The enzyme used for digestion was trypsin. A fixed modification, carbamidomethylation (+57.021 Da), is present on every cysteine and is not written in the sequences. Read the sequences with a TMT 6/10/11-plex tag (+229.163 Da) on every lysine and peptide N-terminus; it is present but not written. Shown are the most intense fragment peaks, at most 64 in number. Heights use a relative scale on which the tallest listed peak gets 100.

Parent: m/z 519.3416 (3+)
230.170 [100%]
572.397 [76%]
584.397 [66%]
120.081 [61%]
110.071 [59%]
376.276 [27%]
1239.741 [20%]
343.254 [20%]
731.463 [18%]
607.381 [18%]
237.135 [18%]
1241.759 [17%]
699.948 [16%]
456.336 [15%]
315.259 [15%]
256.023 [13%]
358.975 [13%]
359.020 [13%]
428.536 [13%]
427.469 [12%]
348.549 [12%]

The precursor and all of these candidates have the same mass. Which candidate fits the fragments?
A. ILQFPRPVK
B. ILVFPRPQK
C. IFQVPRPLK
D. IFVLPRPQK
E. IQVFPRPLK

Candidate A, ILQFPRPVK. Matches (b and y ions) = 7 for A, 4 for B, 3 for C, 3 for D and 3 for E.

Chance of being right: 0.99
Matched peaks:
- 120.081: F immonium
- 230.170: intact tag
- 315.259: a1
- 343.254: b1
- 376.276: y1
- 456.336: b2
- 572.397: y3
- 584.397: b3
- 607.381: y8 2+
- 731.463: b4